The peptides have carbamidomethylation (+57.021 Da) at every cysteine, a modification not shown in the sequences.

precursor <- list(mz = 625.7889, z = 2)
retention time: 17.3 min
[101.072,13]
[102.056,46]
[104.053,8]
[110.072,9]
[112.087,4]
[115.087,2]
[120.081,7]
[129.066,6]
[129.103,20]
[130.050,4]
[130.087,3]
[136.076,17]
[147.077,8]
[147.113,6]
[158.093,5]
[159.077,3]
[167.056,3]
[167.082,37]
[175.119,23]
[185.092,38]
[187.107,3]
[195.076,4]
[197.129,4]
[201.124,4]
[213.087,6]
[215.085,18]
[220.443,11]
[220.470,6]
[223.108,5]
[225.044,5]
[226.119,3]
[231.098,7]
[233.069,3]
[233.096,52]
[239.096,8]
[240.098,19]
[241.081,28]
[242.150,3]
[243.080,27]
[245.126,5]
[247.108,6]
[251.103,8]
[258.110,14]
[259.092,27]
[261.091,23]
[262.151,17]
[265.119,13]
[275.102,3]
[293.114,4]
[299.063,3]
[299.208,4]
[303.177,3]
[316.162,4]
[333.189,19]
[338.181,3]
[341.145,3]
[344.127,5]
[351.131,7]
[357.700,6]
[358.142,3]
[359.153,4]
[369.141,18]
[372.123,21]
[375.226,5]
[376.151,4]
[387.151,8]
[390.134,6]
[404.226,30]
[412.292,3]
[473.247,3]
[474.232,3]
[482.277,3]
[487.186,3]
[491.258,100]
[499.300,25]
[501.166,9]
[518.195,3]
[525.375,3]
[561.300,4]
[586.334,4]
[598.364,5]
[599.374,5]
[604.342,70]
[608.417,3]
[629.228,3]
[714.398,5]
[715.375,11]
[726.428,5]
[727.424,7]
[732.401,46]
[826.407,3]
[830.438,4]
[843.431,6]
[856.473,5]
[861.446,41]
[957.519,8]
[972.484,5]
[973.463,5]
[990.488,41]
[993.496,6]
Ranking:
1) EMEEQLSAASR: firm, 99%
Mods: none
Elemental formula: C49H83N15O21S
Monoisotopic mass: 1249.5609 Da
Bonds covered: 9 of 10
Stretches of unproven order: E1-M2
Annotated peaks: {"491.26": "y5", "604.34": "y6", "233.10": "a2", "732.40": "y7", "102.06": "a1", "990.49": "y9", "861.45": "y8", "404.23": "y4", "241.08": "internal EE-H2O", "243.08": "b2-H2O", "259.09": "internal EE", "261.09": "b2", "175.12": "y1", "372.12": "b3-H2O", "240.10": "internal EQ-H2O", "333.19": "y3", "369.14": "internal EEQ-H2O", "262.15": "y2", "258.11": "internal EQ", "101.07": "immonium Q", "715.38": "y7-NH3", "501.17": "b4-H2O", "387.15": "internal EEQ", "104.05": "immonium M", "231.10": "internal EE-CO", "843.43": "y8-H2O", "390.13": "b3", "357.70": "y7-H2O^2+", "972.48": "y9-H2O", "245.13": "y2-NH3", "158.09": "y1-NH3", "973.46": "y9-NH3", "586.33": "y6-H2O", "112.09": "immonium R-NH3", "316.16": "y3-NH3", "201.12": "internal LS", "473.25": "y5-H2O", "159.08": "internal SA", "518.20": "internal MEEQ", "474.23": "y5-NH3", "629.23": "b5-H2O", "242.15": "internal QL"}

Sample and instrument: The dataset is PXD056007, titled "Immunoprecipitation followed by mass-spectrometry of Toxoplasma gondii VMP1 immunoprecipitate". Sample origin: Toxoplasma gondii RH. Sample details: strain: RH TIR1; material: tachyzoites grown in human foreskin fibroblasts; genotype: parental (RHTIR1); treatment: no auxin (IAA); time: 48 h post-infection; extract: anti-HA immunoprecipitate. The digesting enzyme was trypsin. Instrument and fragmentation method: Q Exactive HF, HCD.